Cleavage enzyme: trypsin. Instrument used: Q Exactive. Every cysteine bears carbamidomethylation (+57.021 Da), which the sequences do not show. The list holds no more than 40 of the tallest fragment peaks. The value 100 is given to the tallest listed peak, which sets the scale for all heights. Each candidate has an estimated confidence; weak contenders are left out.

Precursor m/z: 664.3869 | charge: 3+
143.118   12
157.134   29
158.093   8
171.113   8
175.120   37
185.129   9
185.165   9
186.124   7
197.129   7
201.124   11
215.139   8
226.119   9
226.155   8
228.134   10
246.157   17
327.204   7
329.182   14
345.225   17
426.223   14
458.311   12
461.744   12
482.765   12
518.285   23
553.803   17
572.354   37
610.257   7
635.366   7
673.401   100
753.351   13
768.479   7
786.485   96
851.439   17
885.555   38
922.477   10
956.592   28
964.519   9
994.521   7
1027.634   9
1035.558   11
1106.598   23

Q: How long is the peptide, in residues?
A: The peptide has 19 residues.

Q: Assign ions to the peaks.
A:
y1 +R: 175.120
y2 +A: 246.157
y3 +V: 345.225
y4 +L: 458.311
y5 +N: 572.354
y6 +T: 673.401
y7 +L: 786.485
y8 +V: 885.555
y9 +A: 956.592
y10 +A: 1027.634
b6: 635.366
b8 +TD: 851.439
b8^2+: 426.223
b9 +L: 964.519
b9^2+: 482.765
b10 +A: 1035.558
b10^2+: 518.285
b11 +A: 1106.598
b11^2+: 553.803
y1-NH3: 158.093
y7-H2O: 768.479
internal AV-CO: 143.118
internal LA-CO: 157.134
internal AV: 171.113
internal LA: 185.129
internal LT-H2O: 197.129
internal LT: 215.139
internal NL: 228.134
internal NLV: 327.204
internal LTN: 329.182

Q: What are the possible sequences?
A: LKHANATDLAAVLTNLVAR [99%]